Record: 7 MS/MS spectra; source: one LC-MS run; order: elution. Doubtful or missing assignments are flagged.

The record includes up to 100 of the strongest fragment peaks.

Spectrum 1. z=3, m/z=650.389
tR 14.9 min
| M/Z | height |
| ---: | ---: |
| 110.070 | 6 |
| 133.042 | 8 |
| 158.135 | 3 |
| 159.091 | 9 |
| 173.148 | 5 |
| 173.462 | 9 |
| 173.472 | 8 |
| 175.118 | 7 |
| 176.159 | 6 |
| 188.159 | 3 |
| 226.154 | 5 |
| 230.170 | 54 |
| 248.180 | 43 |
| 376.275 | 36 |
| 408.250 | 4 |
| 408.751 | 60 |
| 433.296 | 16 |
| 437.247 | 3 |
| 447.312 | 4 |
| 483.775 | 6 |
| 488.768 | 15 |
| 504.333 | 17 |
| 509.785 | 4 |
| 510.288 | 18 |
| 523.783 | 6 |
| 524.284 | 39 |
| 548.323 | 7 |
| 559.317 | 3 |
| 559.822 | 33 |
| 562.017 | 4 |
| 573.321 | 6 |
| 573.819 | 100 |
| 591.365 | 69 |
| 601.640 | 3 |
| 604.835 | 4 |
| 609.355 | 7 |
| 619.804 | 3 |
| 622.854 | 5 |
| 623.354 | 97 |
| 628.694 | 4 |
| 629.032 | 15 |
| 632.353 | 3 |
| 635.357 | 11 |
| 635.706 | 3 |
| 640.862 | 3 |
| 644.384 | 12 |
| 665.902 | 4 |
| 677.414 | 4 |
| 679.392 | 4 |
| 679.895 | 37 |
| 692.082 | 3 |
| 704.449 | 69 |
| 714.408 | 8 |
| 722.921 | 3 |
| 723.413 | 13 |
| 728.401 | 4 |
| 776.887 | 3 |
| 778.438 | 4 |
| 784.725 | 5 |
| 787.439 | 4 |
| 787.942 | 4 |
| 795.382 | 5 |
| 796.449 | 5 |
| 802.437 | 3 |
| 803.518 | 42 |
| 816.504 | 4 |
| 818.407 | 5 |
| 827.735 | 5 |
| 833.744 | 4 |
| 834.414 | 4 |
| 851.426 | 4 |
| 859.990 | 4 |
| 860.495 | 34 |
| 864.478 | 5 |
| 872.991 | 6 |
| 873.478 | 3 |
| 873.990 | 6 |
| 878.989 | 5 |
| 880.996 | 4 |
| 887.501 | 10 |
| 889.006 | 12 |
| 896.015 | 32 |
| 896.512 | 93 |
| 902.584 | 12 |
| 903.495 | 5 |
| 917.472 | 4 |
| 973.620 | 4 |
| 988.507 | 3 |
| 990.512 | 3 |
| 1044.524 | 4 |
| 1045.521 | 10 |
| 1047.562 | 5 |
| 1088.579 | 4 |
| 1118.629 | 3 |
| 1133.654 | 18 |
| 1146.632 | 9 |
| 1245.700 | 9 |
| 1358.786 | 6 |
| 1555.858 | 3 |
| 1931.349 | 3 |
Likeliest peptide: (+229.16)-GK(+229.16)D(+57.02)C(+57.02)AVVLSQK(+229.16), 75% or none of these, 25%
Identified fragments: 573.819 (b6++) | 623.354 (b7++) | 704.449 (y4+) | 591.365 (y3+) | 408.751 (b3++) | 230.170 (intact tag) | 803.518 (y5+) | 524.284 (b5++) | 679.895 (b8++) | 376.275 (y1+) | 1133.654 (y8+) | 504.333 (y2+) | 488.768 (b4++) | 723.413 (b9++) | 902.584 (y6+) | 644.384 (precursor-H2O+++) | 1146.632 (b6+) | 1245.700 (b7+) | 714.408 (b9-H2O++) | 133.042 (imm. C(cam)) | 1358.786 (b8+) | 1047.562 (b5+) | 787.942 (b10++ iso1) | 787.439 (b10++) | 778.438 (b10-H2O++) | 973.620 (y7+) | 1555.858 (b10-H2O+)

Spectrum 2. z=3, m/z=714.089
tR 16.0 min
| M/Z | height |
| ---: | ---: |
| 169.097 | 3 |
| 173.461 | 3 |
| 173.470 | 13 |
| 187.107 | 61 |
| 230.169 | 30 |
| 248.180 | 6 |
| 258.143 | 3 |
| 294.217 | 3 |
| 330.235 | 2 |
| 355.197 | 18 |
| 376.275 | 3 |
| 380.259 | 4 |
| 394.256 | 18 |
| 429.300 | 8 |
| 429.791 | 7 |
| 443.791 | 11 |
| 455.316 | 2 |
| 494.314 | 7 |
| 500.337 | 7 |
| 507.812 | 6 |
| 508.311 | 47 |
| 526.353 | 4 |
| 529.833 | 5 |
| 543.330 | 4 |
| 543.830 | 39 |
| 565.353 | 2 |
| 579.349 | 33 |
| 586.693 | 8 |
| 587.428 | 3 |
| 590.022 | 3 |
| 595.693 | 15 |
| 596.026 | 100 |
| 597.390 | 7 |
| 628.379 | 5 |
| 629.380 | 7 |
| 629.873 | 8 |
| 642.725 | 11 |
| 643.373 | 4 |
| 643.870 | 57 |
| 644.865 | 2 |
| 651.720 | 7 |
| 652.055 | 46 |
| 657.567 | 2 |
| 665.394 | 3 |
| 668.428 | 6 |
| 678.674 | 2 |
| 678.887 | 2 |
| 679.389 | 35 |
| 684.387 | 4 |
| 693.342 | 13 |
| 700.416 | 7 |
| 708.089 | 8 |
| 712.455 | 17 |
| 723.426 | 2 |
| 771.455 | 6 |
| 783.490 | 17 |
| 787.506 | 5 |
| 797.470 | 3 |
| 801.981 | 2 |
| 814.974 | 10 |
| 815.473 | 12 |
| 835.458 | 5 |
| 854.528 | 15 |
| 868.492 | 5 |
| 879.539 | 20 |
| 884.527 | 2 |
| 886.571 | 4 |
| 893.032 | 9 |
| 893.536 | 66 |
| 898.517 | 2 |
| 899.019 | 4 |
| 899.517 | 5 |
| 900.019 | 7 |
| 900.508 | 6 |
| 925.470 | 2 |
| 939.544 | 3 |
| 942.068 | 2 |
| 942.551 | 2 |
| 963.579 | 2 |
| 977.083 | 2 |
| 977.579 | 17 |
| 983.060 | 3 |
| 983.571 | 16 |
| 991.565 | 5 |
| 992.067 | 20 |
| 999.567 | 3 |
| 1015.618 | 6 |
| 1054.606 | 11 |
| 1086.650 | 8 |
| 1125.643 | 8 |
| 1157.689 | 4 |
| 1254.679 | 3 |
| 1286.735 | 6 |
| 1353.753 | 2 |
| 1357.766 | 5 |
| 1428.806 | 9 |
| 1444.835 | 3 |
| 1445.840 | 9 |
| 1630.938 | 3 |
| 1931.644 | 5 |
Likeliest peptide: (+229.16)-K(+229.16)AEVEAAEAAK(+229.16)PAPA, 99%
Chemical formula: C87[13C]12H165N20[15N]3O28; Bonds covered: 12 of 14; Source protein: beta-glucosidase (CTHT_0070390, G0SHK8); Protein positions: 475-489
Identified fragments: 893.536 (b11++) | 187.107 (y2+) | 643.870 (b8++) | 508.311 (b5++) | 543.830 (b6++) | 679.389 (b9++) | 579.349 (b7++) | 230.169 (intact tag) | 355.197 (y4+) | 394.256 (b3++) | 977.579 (b13++) | 712.455 (y5+) | 783.490 (y6+) | 983.571 (y8+) | 854.528 (y7+) | 1054.606 (y9+) | 443.791 (b4++) | 1428.806 (b10+) | 708.089 (precursor-H2O+++) | 1125.643 (y10+) | 1086.650 (b6+) | 429.300 (int. AK(+229.16)) | 629.380 (int. EAAK(+229.16)) | 500.337 (int. AAK(+229.16)) | 597.390 (int. AAK(+229.16)P) | 1015.618 (b5+) | 1286.735 (b8+) | 787.506 (b3+) | 1357.766 (b9+) | 1157.689 (b7+) | 526.353 (int. AK(+229.16)P) | 886.571 (b4+) | 1254.679 (y11+) | 587.428 (b1+) | 258.143 (y3+) | 169.097 (y2-H2O+) | 294.217 (b1++) | 884.527 (b11-H2O++) | 455.316 (int. K(+229.16)P) | 942.068 (b12++) | 1353.753 (y12+)

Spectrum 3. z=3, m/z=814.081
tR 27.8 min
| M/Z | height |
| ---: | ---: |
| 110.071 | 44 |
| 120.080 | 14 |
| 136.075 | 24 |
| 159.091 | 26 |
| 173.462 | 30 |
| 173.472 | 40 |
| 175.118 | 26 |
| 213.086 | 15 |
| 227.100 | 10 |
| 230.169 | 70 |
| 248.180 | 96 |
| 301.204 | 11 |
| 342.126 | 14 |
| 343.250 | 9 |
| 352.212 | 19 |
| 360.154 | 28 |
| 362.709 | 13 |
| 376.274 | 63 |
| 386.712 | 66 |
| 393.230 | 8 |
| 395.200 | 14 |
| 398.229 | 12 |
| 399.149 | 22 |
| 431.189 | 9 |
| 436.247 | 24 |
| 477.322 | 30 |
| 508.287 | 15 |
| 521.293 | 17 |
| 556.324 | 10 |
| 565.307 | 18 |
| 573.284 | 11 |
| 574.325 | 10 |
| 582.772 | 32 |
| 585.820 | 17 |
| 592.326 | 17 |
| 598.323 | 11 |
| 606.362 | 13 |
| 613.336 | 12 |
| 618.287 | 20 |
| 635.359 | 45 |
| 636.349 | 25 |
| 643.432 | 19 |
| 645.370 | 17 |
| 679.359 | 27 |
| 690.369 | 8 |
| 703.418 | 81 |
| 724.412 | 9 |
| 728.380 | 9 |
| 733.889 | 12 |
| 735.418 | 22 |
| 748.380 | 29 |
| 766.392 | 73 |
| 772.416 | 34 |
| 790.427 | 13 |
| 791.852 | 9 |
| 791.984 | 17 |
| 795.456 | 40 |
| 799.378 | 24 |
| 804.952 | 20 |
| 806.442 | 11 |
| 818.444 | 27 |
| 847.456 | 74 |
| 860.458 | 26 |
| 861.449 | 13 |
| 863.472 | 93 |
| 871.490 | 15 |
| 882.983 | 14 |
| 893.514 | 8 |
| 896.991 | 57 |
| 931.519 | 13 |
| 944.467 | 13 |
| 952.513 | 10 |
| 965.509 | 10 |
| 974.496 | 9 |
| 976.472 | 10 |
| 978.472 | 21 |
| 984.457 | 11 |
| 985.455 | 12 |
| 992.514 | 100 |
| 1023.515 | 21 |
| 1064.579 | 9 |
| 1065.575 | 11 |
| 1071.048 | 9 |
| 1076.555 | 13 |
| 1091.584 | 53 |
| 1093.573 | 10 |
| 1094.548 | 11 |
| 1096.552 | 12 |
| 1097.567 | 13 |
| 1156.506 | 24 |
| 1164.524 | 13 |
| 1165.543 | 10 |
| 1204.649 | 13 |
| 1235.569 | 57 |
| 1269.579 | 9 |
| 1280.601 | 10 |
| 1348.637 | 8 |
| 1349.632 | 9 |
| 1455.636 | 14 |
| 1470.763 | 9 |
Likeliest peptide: (+229.16)-YQASSPDEGALVEGAVQLGYR selected as M+1, 99%
Chemical formula: C104[13C]4H168N27[15N]O36; Bonds covered: 17 of 20; Source protein: Phospholipid-transporting ATPase (CTHT_0024690, G0S5L6); Protein positions: 705-725
Identified fragments: 992.514 (y9+) | 863.472 (y8+) | 766.392 (b5+) | 230.169 (intact tag) | 1235.569 (b10+) | 1091.584 (y10+) | 748.380 (b5-H2O+) | 679.359 (b4+) | 175.118 (y1+) | 636.349 (y5+) | 136.075 (imm. Y) | 735.418 (y6+) | 399.149 (int. PDEG) | 978.472 (b7+) | 592.326 (b3+) | 521.293 (b2+) | 508.287 (y4+) | 342.126 (int. PDE) | 395.200 (y3+) | 1164.524 (b9+) | 1204.649 (y11+) | 806.442 (y7+) | 574.325 (b3-H2O+) | 1349.632 (b11+ iso1) | 974.496 (y9-H2O+) | 1348.637 (b11+) | 393.230 (b1+)

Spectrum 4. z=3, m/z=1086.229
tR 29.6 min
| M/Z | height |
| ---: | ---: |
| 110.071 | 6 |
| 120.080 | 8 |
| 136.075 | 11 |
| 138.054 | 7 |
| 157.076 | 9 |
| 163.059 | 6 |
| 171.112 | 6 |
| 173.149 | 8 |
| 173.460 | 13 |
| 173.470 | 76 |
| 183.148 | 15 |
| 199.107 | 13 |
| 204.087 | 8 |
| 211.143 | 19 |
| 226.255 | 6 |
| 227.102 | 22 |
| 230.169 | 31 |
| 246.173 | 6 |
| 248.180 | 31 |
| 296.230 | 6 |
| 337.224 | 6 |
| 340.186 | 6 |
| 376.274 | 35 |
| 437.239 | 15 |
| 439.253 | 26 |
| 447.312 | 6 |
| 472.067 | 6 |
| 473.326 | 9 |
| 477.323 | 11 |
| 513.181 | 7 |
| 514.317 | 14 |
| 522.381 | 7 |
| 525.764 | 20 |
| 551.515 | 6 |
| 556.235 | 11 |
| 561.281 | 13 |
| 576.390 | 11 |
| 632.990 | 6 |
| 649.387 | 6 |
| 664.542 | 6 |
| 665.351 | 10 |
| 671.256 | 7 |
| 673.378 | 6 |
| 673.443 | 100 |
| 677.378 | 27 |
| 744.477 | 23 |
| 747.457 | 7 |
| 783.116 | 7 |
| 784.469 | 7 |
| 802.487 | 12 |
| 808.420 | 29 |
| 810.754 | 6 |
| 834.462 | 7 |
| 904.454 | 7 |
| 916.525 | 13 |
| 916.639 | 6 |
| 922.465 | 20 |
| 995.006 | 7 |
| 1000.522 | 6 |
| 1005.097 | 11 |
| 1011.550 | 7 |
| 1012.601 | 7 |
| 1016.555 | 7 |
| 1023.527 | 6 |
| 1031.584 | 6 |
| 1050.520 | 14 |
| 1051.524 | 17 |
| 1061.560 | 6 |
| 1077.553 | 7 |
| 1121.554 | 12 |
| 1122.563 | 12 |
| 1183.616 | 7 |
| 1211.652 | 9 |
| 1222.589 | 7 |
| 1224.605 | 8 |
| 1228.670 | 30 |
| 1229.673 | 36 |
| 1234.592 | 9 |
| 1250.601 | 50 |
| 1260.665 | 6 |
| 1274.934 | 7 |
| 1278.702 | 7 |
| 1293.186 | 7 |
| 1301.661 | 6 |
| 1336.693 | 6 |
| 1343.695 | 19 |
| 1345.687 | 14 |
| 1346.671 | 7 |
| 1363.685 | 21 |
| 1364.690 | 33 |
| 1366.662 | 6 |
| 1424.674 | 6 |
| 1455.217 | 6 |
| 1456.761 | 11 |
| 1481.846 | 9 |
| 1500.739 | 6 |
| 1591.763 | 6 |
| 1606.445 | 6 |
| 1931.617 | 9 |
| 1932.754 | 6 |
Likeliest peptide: (+229.16)-GNLYMNQAEIPEPLIDPTNNEPVTK(+229.16) selected as M+1, 45% or (+229.16)-GNLYMNQAEIPEPLIDPTN(+0.98)NEPVTK(+229.16), 40%
The 1 Da shift has two readings: isotope or deamidation.
Source protein: V-type proton ATPase subunit a (CTHT_0006730, G0RYH7); Protein positions: 217-241
Identified fragments (first sequence): 673.443 (y4+) | 1250.601 (b9+) | 1229.673 (y9+ iso1) | 376.274 (y1+) | 1364.690 (b10+ iso1) | 230.169 (intact tag) | 1228.670 (y9+) | 808.420 (b5+) | 677.378 (b4+) | 439.253 (int. PLID) | 1363.685 (b10+) | 922.465 (b6+) | 1343.695 (y10+) | 1051.524 (b7+ iso1) | 437.239 (int. IPEP) | 1050.520 (b7+) | 514.317 (b3+) | 916.525 (y6+) | 1122.563 (b8+ iso1) | 1121.554 (b8+) | 802.487 (y5+) | 136.075 (imm. Y) | 477.323 (y2+) | 556.235 (int. PTNNE) | 576.390 (y3+) | 665.351 (int. PEPLID) | 1211.652 (y9-NH3+) | 784.469 (y5-H2O+) | 904.454 (b6-H2O+) | 649.387 (a4+) | 337.224 (y4++) | 340.186 (int. EIP)

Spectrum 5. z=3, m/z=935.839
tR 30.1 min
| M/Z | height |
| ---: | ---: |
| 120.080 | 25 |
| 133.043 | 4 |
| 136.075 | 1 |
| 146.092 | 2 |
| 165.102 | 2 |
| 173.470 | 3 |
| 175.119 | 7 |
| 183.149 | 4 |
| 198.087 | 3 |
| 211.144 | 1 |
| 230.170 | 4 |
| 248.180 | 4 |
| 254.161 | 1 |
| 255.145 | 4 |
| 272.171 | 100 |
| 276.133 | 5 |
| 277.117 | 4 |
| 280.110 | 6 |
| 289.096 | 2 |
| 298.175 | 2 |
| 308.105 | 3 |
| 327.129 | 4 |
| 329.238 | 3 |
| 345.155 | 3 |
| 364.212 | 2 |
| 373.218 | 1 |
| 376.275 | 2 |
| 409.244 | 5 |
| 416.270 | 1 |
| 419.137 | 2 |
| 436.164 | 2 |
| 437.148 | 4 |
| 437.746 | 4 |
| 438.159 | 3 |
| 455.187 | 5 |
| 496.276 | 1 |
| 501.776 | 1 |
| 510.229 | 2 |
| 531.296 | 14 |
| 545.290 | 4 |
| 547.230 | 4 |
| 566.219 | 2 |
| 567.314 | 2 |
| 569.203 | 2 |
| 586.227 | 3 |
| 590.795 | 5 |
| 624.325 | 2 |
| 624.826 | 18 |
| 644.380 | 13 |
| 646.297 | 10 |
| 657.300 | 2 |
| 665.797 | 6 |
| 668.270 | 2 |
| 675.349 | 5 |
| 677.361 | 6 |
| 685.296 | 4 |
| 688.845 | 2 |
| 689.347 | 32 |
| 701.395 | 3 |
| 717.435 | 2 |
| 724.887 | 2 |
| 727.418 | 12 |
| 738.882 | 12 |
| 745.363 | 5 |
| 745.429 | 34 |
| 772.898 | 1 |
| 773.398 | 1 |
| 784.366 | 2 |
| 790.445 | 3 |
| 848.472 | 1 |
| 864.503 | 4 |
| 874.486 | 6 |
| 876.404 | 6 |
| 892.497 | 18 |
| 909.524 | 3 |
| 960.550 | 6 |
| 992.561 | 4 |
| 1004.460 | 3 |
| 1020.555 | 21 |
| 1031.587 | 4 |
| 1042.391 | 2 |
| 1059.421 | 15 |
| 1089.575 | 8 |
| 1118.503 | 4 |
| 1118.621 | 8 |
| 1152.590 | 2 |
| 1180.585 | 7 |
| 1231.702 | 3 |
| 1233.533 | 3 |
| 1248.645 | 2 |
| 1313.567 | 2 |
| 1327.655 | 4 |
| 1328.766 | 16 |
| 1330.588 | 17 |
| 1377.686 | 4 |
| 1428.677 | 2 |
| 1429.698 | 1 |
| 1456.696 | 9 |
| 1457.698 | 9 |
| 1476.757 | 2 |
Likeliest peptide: (+229.16)-K(+229.16)DDSSAADEVPISAGIIPYLER selected as M+1, 99%
Chemical formula: C118[13C]8H204N28[15N]2O41; Bonds covered: 13 of 21; Source protein: Protein HIR (CTHT_0040880, G0SA37); Protein positions: 873-894
Identified fragments: 689.347 (b9++) | 624.826 (b8++) | 1328.766 (y12+) | 738.882 (b10++) | 1118.621 (y10+) | 175.119 (y1+) | 960.550 (y8+) | 677.361 (y5+) | 409.244 (b3++) | 230.170 (intact tag) | 1031.587 (y9+) | 1377.686 (b9+) | 790.445 (y6+) | 1231.702 (y11+) | 1476.757 (b10+) | 567.314 (b7++) | 298.175 (int. PIS) | 1248.645 (b8+) | 136.075 (imm. Y) | 496.276 (b5++)

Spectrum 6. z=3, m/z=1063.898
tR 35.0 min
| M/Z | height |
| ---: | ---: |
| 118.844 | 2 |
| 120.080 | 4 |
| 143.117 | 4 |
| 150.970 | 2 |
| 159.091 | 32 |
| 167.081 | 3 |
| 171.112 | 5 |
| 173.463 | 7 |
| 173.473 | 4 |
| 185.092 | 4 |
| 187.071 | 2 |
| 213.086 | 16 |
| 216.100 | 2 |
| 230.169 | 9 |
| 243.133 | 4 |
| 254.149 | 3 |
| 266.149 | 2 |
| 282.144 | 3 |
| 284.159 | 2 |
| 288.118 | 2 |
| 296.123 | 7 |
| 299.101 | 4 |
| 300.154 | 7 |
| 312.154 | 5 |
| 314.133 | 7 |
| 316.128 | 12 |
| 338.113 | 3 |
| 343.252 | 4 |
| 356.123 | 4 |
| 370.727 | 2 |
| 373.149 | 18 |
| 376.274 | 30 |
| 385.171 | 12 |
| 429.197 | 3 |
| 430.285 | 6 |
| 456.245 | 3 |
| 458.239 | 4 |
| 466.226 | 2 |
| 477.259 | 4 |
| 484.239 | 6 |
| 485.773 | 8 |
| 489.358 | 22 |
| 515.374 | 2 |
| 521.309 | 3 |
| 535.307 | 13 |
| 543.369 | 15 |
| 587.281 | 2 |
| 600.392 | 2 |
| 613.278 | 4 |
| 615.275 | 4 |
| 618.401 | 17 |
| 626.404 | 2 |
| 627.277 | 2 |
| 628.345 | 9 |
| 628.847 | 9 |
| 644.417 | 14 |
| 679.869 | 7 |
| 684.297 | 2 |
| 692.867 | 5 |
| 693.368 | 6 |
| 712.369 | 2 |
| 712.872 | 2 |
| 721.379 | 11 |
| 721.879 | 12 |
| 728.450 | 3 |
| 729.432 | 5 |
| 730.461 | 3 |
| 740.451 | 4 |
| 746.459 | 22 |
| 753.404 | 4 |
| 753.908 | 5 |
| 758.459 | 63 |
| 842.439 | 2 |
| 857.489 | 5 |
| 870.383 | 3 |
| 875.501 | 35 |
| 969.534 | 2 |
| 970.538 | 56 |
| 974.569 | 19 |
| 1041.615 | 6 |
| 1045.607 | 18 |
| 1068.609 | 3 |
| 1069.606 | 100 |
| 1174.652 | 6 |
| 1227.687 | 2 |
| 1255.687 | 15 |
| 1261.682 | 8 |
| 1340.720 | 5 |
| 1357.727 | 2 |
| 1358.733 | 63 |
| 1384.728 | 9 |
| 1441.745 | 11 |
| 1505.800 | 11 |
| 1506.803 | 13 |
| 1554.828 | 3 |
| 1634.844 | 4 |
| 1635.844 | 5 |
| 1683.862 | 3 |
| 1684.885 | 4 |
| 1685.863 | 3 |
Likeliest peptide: (+229.16)-LSITNPDVWEGIEFPSEAVEQELK(+229.16) selected as M+1, 99%
Chemical formula: C139[13C]8H228N30[15N]2O46; Bonds covered: 22 of 23; Source protein: Eukaryotic translation initiation factor 2 subunit alpha (CTHT_0032740, G0S597); Protein positions: 147-170
Identified fragments: 1069.606 (b8+) | 758.459 (b5+) | 1358.733 (y10+) | 970.538 (b7+) | 875.501 (y5+) | 159.091 (imm. W) | 376.274 (y1+) | 746.459 (y4+) | 489.358 (y2+) | 974.569 (y6+) | 1045.607 (y7+) | 373.149 (int. WEG) | 618.401 (y3+) | 213.086 (int. PD) | 543.369 (b3+) | 1255.687 (b9+) | 644.417 (b4+) | 1506.803 (y11+ iso1) | 385.171 (int. PSEA) | 316.128 (int. WE) | 1505.800 (y11+) | 1441.745 (b11+) | 1384.728 (b10+) | 230.169 (intact tag) | 1261.682 (y9+) | 679.869 (y10++) | 296.123 (int. PSE-H2O) | 300.154 (int. EGI) | 314.133 (int. PSE) | 1041.615 (a8+) | 1174.652 (y8+) | 484.239 (int. PSEAV) | 430.285 (b2+) | 857.489 (y5-H2O+) | 729.432 (y4-NH3+) | 312.154 (int. PDV) | 1635.844 (y12+ iso1) | 1340.720 (y10-H2O+) | 171.112 (int. GI) | 753.908 (y11++ iso1) | 185.092 (int. PS) | 753.404 (y11++) | 740.451 (b5-H2O+) | 143.117 (int. GI-CO) | 1634.844 (y12+) | 613.278 (int. PSEAVE) | 343.252 (b1+) | 120.080 (imm. F) | 243.133 (int. IE) | 730.461 (a5+) | 167.081 (int. PS-H2O) | 1554.828 (b12+) | 1683.862 (b13+) | 429.197 (int. EGIE) | 728.450 (y4-H2O+) | 282.144 (int. EGI-H2O) | 684.297 (int. PDVWEG) | 627.277 (int. PDVWE) | 515.374 (a3+) | 600.392 (y3-H2O+) | 1227.687 (a9+) | 288.118 (int. SEA) | 626.404 (b4-H2O+) | 187.071 (int. EG)

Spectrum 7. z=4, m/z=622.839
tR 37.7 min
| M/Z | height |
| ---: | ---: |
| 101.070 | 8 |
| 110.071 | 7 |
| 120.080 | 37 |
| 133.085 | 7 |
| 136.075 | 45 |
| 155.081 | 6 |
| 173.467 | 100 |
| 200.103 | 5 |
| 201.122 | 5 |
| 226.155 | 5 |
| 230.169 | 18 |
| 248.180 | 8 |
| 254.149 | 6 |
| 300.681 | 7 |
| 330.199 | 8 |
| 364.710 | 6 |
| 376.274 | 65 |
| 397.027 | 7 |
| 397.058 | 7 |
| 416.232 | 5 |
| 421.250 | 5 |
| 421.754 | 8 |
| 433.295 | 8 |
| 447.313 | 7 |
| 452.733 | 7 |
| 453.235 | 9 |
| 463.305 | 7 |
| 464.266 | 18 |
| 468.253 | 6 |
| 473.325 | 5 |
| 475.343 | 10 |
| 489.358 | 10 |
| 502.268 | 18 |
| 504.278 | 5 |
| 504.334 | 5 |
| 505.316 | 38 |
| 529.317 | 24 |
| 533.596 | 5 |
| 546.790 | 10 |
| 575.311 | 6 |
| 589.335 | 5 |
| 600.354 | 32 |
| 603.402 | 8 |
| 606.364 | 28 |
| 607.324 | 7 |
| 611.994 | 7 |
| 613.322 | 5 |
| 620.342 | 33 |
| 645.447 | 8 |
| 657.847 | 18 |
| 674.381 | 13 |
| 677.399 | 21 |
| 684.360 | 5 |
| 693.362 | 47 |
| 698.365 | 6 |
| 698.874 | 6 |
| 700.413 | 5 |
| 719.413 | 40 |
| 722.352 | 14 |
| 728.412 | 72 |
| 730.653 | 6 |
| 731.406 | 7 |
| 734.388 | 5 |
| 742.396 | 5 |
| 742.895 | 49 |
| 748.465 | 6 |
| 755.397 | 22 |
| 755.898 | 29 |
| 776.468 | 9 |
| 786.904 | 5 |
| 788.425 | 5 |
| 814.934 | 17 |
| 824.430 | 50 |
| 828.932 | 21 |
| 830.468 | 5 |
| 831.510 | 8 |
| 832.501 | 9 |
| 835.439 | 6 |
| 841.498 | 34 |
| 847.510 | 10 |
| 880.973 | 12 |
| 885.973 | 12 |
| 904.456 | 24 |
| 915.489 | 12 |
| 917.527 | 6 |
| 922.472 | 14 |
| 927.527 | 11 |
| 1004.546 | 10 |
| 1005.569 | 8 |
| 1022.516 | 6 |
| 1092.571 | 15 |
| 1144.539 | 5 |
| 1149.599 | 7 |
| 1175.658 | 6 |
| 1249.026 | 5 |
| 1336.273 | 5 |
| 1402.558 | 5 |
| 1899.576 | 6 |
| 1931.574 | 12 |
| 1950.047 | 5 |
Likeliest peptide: unknown

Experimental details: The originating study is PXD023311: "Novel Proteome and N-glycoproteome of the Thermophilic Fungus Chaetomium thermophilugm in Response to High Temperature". The material is from Thermochaetoides thermophila. Conditions of this sample: strain: CGMCC 3.17990; material: mycelium; medium: CCM medium; time: 3 days growth; temperature: 30, 50 and 55 °C mixed in one TMT set; fraction: 13. Proteins were digested with trypsin. MS instrument: Q Exactive Plus | fragmentation: HCD.